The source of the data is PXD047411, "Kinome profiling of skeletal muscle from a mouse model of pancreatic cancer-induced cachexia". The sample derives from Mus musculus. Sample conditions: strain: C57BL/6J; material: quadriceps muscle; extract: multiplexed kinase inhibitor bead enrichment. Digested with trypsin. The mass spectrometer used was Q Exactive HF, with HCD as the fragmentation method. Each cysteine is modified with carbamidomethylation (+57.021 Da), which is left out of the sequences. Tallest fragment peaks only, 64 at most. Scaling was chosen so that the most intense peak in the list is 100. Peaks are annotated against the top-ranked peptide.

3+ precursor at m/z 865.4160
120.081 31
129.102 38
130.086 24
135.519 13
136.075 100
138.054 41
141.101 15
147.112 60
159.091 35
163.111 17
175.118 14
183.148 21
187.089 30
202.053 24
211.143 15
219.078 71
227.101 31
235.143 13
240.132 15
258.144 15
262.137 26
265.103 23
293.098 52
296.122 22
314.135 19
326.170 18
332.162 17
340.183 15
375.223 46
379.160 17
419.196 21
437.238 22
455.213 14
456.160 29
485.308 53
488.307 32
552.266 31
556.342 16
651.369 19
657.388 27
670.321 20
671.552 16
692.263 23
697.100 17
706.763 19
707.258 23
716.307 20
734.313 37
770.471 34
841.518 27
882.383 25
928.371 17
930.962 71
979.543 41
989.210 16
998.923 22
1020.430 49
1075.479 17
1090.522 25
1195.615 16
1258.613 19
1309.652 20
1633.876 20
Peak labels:
ion	m/z
y_1 +K	147.112
y_2 +D	262.137
y_3 +I	375.223
y_4 +I	488.307
y_5 +Y	651.369
y_8 +ITN	979.543
y_10 +SE	1195.615
y_12 +GG	1309.652
y_17^2+	930.962
b_2 +AM[Oxidation]	219.078
b_3 +L	332.162
b_4 +S	419.196
b_6 +WE	734.313
y_1-H2O	129.102
y_1-NH3	130.086
b_6-CH4SO	670.321
b_6-H2O	716.307
internal PLE	340.183
internal TNY	379.160
internal EPPL	437.238
internal PLED	455.213
internal PPLED	552.266
Y immonium	136.075
W immonium	159.091
Candidate sequences: {"AM[Oxidation]LSWEPPLEDGGSEITNYIIDK": "99%"}
PTMs: oxidation on M2
Molecular formula: C115H176N26O40S
Cleavages seen: 12 of 22
Organism: Mus musculus
Observed mass: 2593.226 Da
Order taken from the database: A1-M2, W5-E6, P7-D11, S14-E15, I16-N18
Probable second peptide in the scan: GPTAFTEMLAAPAPESALAITAPIQK/3 at m/z 866.12, with y_4 485.308, y_5 556.342, y_6 657.388, y_7 770.471, b_11 1090.522, b_13 1258.613